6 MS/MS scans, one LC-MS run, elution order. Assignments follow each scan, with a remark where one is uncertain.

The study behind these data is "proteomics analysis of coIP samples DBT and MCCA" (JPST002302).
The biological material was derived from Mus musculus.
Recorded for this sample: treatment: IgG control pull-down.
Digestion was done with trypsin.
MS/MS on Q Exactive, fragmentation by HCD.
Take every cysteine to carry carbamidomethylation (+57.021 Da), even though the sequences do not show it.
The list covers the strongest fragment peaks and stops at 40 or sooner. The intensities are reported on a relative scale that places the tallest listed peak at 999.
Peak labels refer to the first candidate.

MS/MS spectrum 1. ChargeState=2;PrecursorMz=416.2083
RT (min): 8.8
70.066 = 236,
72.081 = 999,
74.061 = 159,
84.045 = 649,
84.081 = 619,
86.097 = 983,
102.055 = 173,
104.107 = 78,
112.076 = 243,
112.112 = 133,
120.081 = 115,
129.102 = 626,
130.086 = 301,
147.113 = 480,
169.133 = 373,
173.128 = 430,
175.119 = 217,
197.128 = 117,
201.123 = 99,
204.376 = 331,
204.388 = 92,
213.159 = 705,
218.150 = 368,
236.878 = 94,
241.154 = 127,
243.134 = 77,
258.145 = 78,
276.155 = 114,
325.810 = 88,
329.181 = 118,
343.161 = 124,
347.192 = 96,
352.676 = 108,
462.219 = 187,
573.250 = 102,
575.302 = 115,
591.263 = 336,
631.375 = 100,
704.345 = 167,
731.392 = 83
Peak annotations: y1 +K 147.113, y2 +A 218.150, y3 +E 347.192, y4 +D 462.219, y5 +E 591.263, y6 +L 704.345, y6++ 352.676, b2 +(+26.02)-TL 241.154, y1-H2O 129.102, y1-NH3 130.086, y2-NH3 201.123, y3-H2O 329.181, y5-H2O 573.250, a2 213.159, immonium T 74.061, immonium E-H2O 84.045, immonium K-NH3 84.081, immonium L/I 86.097, immonium E 102.055
Proposed sequence: (+26.02)-TLEDEAK (confidence 0.85)

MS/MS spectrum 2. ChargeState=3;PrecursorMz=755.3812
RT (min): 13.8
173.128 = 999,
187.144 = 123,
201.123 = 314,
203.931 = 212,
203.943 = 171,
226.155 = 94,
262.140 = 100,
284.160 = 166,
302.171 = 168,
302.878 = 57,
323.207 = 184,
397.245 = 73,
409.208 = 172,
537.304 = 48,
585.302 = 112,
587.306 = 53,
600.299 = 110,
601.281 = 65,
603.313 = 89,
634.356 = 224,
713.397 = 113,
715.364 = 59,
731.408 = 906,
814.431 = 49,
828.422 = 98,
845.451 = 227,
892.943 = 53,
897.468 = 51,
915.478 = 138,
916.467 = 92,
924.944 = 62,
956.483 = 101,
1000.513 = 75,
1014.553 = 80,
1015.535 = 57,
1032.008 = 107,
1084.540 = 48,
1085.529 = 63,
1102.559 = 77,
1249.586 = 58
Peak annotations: y2 +DK 262.140, y3 +F 409.208, y4 +K 537.304, y5 +P 634.356, y6 +P 731.408, y7 +N 845.451, y9 +QQ(+0.98) 1102.559, y10 +M(+15.99) 1249.586, y15++ 924.944, y17++ +TI 1032.008, b2 +TV 201.123, b3 +T 302.171, b8 915.478, b9 +V 1014.553, y6-H2O 713.397, y7-NH3 828.422, y8-H2O 956.483, y9-H2O 1084.540, y9-NH3 1085.529, y15-CH4SO++ 892.943, b3-H2O 284.160, b4-H2O 397.245, b8-H2O 897.468, a2 173.128, internal PK 226.155, internal PPK 323.207, internal PPKFD 585.302
Proposed sequence: TVTIKEDQVM(+15.99)QQ(+0.98)NPPKFDK via the M+1 peak (confidence 0.90)

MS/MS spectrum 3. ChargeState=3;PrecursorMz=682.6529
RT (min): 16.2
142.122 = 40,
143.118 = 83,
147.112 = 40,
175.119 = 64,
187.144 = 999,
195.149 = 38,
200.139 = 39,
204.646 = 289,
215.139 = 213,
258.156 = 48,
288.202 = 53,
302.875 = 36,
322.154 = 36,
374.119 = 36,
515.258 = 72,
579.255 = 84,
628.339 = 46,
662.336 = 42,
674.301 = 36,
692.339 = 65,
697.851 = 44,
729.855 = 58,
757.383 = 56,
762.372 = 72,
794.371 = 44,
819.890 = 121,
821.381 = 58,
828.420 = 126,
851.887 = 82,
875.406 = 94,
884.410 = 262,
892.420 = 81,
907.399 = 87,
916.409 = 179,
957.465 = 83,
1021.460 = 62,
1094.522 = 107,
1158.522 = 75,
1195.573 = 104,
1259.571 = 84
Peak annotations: y1 +R 175.119, y2 +M(+15.99) 322.154, y4 +QE 579.255, y5 +I 692.339, y6 +Q(+0.98) 821.381, y7 +A 892.420, y8 +E 1021.460, y9 +H 1158.522, y10 +T 1259.571, y12++ +AK 729.855, y13++ +E 794.371, y14++ +D 851.887, y15++ +E 916.409, b2 +TL 215.139, y2-CH4SO 258.156, y4-CH4SO 515.258, y5-CH4SO 628.339, y6-CH4SO 757.383, y7-CH4SO 828.420, y8-CH4SO 957.465, y9-CH4SO 1094.522, y10-CH4SO 1195.573, y12-CH4SO++ 697.851, y13-CH4SO++ 762.372, y14-CH4SO++ 819.890, y15-CH4SO++ 884.410, y15-H2O++ 907.399, a2 187.144, internal AK 200.139, internal EDE 374.119
Proposed sequence: TLEDEAKTHEAQ(+0.98)IQEM(+15.99)R (confidence 0.99)

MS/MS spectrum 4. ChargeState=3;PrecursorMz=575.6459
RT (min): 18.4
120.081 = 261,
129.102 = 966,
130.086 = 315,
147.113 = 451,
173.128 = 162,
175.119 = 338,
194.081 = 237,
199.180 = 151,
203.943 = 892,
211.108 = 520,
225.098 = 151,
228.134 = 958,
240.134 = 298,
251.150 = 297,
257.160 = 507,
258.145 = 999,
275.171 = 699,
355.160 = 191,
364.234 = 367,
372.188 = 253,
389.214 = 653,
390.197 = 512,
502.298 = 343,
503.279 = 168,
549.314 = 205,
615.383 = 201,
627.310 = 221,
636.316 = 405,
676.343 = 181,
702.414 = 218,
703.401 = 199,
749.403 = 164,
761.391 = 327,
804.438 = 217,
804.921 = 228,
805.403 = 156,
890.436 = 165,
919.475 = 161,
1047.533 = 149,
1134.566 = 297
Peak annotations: y1 +K 147.113, y2 +Q 275.171, y3 +N(+0.98) 390.197, y4 +I 503.279, y6 +SL 703.401, y7 +T 804.438, y8 +N(+0.98) 919.475, y9 +Q 1047.533, y10 +S 1134.566, y11++ +H 636.316, y13++ +LL 749.403, b2 +VQ 228.134, y1-H2O 129.102, y1-NH3 130.086, y2-H2O 257.160, y2-NH3 258.145, y3-H2O 372.188, y11-H2O++ 627.310, y14-NH3++ 804.921, b2-NH3 211.108, internal HS 225.098, internal LH 251.150, internal LLH 364.234
Proposed sequence: VQLLHSQN(+0.98)TSLIN(+0.98)QK (confidence 0.40); or VQLLHSQ(+0.98)N(+0.98)TSLINQK (confidence 0.10)

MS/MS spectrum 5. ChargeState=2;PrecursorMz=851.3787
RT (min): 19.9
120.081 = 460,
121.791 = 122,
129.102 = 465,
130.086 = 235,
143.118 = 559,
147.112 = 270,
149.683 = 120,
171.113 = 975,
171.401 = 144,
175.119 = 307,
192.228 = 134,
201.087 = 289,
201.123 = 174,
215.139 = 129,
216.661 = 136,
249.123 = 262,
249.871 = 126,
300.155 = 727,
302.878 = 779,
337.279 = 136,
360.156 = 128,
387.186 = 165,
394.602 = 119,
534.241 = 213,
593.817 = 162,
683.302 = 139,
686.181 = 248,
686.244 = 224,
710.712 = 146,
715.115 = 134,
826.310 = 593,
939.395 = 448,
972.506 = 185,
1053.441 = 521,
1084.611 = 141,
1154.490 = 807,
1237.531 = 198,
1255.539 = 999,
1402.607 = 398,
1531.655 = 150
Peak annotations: y1 +K 147.112, y4 +EEE 534.241, y6 +M(+31.99)E 826.310, y7 +L 939.395, y8 +N 1053.441, y9 +T 1154.490, y10 +T 1255.539, y11 +F 1402.607, y12 +E 1531.655, b2 +VA 171.113, b3 +E 300.155, y1-H2O 129.102, y1-NH3 130.086, y3-H2O 387.186, y10-H2O 1237.531, a2 143.118, internal AE 201.087, internal FT 249.123, immonium F 120.081
Proposed sequence: VAEFTTNLM(+31.99)EEEEK (confidence 0.85)

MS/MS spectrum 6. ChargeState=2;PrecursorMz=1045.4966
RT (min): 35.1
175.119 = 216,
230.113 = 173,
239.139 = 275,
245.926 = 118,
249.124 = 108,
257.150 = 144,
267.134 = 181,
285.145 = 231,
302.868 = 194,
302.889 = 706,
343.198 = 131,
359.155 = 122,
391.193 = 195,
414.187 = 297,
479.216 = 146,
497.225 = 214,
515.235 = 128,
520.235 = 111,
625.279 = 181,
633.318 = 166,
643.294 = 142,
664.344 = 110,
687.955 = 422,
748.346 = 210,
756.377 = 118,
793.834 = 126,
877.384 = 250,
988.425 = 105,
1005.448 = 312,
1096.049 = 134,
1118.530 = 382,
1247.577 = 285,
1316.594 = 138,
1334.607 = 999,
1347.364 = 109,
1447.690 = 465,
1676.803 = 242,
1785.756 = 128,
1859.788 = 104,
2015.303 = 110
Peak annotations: y1 +R 175.119, y3 +SE 391.193, y4 +E 520.235, y5 +L 633.318, y6 +D 748.346, y7 +E 877.384, y8 +Q 1005.448, y9 +L 1118.530, y10 +E 1247.577, y11 +S 1334.607, y12 +I 1447.690, y14 +TQ 1676.803, b2 +(+42.01)-EL 285.145, b3 +E 414.187, b4 +T 515.235, b5 +Q 643.294, b6 +I 756.377, y8-NH3 988.425, y11-H2O 1316.594, b2-H2O 267.134, b4-H2O 497.225, b5-H2O 625.279, a2 257.150, internal TQ 230.113, internal TQI 343.198, internal ETQ 359.155
Proposed sequence: (+42.01)-ELETQISELQEDLESER (confidence 0.85)